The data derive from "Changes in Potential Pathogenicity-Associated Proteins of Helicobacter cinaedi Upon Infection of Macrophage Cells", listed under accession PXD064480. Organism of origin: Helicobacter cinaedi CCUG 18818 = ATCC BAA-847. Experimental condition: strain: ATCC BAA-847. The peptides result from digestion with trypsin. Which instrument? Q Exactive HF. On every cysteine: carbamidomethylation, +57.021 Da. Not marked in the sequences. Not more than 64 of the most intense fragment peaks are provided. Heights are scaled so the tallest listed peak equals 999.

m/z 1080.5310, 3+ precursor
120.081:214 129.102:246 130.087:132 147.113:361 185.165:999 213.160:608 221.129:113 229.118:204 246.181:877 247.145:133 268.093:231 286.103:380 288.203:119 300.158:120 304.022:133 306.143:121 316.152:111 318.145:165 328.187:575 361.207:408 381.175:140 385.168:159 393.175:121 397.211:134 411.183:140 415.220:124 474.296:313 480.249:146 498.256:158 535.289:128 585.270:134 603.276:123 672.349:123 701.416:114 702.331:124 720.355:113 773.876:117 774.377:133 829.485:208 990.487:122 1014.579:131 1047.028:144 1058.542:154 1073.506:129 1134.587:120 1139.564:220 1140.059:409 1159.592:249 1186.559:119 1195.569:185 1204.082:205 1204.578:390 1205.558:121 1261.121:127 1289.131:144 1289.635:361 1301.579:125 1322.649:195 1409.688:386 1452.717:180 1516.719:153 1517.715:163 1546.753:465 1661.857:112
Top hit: VLDSTFGIEN[+0.9840]ALMSTIHSYTNDQNLLDVK
Confidence: 0.55
Alternative assignments: another sequence or form [0.45]
Measured neutral mass: 3238.571 Da
Fragment assignments: 147.113: y1+ | 246.181: y2+ | 361.207: y3+ | 474.296: y4+ | 701.416: y6+ | 829.485: y7+ | 1058.542: y9+ | 1159.592: y10+ | 1322.649: y11+ | 1409.688: y12+ | 1546.753: y13+ | 773.876: y13++ | 1139.564: y20++ | 1204.082: y21++ | 1289.131: y23++ | 213.160: b2+ | 328.187: b3+ | 415.220: b4+ | 720.355: b7+ | 129.102: y1-H2O+ | 130.087: y1-NH3+ | 1195.569: y21-NH3++ | 397.211: b4-H2O+ | 498.256: b5-H2O+ | 185.165: a2+ | 229.118: internal-LD | 300.158: internal-GIE | 306.143: internal-TFG | 316.152: internal-LDS | 393.175: internal-STFG | 120.081: Imm-F | 774.377: y13++ isotope | 1140.059: y20++ isotope | 1204.578: y21++ isotope | 1289.635: y23++ isotope